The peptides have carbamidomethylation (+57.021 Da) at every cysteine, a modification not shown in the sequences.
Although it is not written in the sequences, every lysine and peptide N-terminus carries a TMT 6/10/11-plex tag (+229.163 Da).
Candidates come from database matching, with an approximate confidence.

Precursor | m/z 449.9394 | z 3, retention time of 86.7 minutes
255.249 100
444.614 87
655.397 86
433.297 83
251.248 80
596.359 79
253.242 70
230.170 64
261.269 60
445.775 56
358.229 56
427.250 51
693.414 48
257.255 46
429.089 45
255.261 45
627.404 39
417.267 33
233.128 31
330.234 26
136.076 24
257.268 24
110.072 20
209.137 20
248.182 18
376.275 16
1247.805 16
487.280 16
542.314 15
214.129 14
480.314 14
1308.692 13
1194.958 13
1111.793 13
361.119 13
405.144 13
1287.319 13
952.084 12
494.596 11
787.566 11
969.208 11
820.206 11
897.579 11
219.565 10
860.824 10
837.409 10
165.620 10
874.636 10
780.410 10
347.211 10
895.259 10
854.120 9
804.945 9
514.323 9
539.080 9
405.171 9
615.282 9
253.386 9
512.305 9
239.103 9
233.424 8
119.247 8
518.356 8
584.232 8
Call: QSPIPYGK
Match probability: 0.99
Also possible: -
PTMs: only the fixed ones
Molecular formula: C57[13C]8H104N12[15N]2O16
Precursor mass error: -0.0 ppm
Explained intensity: 38%
Bonds covered: 6 of 7
Taxon: Cyprinodon variegatus
Measured neutral mass: 1346.796 Da
Ion assignments:
immonium Y: 136.08
intact tag: 230.17
a1: 330.23
y4^2: 347.21
b1: 358.23
y1: 376.28
a2: 417.27
b2-H2O: 427.25
y2: 433.30
y7-NH3^2: 487.28
a3: 514.32
b3: 542.31
y3: 596.36
a4: 627.40
b4: 655.40
y4: 693.41

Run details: The sample is from Cyprinodon variegatus. The sample: run type: fraction series; material: liver; sex: male; TMT mix: 5 ethinyl estradiol 100 ng/L pools and 5 solvent control (DMSO) pools; time: 7 days exposure. Protease for the digest: trypsin. Recorded on LTQ Orbitrap Elite.